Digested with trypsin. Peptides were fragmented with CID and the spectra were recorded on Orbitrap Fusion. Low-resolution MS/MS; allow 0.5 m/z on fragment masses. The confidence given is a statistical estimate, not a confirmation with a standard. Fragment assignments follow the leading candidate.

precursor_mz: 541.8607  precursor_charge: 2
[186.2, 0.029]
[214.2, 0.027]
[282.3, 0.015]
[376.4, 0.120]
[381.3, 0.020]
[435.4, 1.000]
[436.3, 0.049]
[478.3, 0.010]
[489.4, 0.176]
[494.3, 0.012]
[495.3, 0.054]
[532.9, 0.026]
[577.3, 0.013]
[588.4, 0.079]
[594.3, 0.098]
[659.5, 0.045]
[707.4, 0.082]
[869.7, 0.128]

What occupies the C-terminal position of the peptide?
Lysine, i.e. K.

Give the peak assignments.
[(376.4, "y(1) +K(tmt)"), (489.4, "y(2) +L"), (588.4, "y(3) +V"), (659.5, "y(4) +A"), (869.7, "y(6) +PL"), (435.4, "y(6)++"), (214.2, "b(2) +NV"), (495.3, "b(5) +PLA"), (594.3, "b(6) +V"), (707.4, "b(7) +L"), (478.3, "b(5)-NH3"), (577.3, "b(6)-NH3"), (186.2, "a(2)"), (532.9, "precursor-H2O++")]

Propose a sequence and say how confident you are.
NVPLAVLK(tmt)
Estimated confidence: 99%

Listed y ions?
y1, y2, y3, y4 and y6.